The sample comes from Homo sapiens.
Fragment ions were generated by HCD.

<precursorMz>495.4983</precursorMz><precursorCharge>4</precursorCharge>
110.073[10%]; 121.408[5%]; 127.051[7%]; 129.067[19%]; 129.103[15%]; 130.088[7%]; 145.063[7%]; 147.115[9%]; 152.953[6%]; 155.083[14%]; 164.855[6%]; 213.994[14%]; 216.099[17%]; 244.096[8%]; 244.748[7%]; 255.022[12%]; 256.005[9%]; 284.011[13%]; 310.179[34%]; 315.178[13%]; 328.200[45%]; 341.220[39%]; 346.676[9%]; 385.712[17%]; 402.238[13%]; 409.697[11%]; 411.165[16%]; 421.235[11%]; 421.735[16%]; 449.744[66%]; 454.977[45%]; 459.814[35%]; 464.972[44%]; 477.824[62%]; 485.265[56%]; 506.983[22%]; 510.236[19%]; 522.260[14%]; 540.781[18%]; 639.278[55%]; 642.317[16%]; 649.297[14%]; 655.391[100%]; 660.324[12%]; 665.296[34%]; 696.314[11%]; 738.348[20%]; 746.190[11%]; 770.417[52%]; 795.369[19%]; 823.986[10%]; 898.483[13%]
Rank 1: GTDHVEVGSQAGADGTRPPK
Reliability: 99%
Modified residues: none | Molecular formula: C81H131N27O31 | Explained intensity: 57% | Bond coverage: 12 of 19 | Protein match: Oxidoreductase-like domain-containing protein 1 (OXLD1, Q5BKU9) | Protein positions: 58-77 | Protein's organism: Homo sapiens | Neutral mass: 1977.964 Da | Stretches of unproven order: G1-H4, S9-Q10, G15-R17
Peak labels: 655.39 y6 | 449.74 y9++ | 485.27 y10++ | 639.28 b6 | 770.42 y7 | 328.20 y6++ | 341.22 y3 | 738.35 b7 | 510.24 b5 | 129.07 int(AG) | 795.37 b8 | 540.78 y11-NH3++ | 385.71 y7++ | 216.10 int(SQ) | 411.17 b4 | 129.10 y1-H2O | 898.48 y9 | 315.18 int(GTR) | 421.24 y8++ | 110.07 imm(H) | 147.12 y1 | 244.10 int(GAD) | 130.09 y1-NH3 | 127.05 int(GS-H2O) | 145.06 int(GS)